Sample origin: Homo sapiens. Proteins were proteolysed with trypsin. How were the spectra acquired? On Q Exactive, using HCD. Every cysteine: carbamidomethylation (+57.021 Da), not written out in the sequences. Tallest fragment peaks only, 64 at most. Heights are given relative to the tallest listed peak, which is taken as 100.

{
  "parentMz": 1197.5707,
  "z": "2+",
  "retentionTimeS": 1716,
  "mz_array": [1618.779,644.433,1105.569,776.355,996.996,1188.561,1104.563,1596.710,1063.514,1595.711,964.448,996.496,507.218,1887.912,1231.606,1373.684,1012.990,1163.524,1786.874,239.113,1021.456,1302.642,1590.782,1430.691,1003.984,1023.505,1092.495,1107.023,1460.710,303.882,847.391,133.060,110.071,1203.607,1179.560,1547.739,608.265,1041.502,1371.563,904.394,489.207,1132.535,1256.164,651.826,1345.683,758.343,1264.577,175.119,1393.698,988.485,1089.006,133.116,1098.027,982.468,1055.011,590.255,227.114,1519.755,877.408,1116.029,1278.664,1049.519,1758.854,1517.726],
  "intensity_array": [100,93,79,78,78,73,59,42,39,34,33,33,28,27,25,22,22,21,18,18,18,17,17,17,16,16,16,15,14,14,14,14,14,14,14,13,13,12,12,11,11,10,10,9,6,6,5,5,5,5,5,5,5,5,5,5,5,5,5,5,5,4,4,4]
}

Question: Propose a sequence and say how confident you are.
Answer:
#1 SRPQASSYSPAVAASSAPATHTSY: 0.99

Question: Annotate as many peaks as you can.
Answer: [(110.07, "immonium H"), (227.11, "b2-NH3"), (239.11, "internal-TH"), (489.21, "y4-H2O"), (507.22, "y4"), (590.26, "y5-H2O"), (608.27, "y5"), (651.83, "b13 2+"), (758.34, "y7-H2O"), (776.36, "y7"), (847.39, "y8"), (877.41, "b8"), (964.45, "b9"), (1003.98, "b21-H2O 2+"), (1012.99, "b21 2+"), (1021.46, "y10"), (1055.01, "b22-NH3 2+"), (1063.51, "b22 2+"), (1092.50, "y11"), (1098.03, "b23-H2O 2+"), (1107.02, "b23 2+"), (1132.54, "b11"), (1163.52, "y12"), (1188.56, "precursor-H2O 2+"), (1203.61, "a12"), (1231.61, "b12"), (1302.64, "b13"), (1345.68, "a14"), (1373.68, "b14"), (1430.69, "y15"), (1460.71, "b15"), (1517.73, "y16"), (1519.76, "a16"), (1547.74, "b16"), (1590.78, "a17"), (1618.78, "b17"), (1786.87, "b19"), (1887.91, "b20")]

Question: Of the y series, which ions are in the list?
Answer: y4, y5, y7, y8, y10, y11, y12, y15 and y16.

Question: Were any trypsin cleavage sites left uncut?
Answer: No missed sites.

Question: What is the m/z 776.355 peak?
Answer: The peak at m/z 776.355 is y7: the last 7 residues (PATHTSY), charge 1+.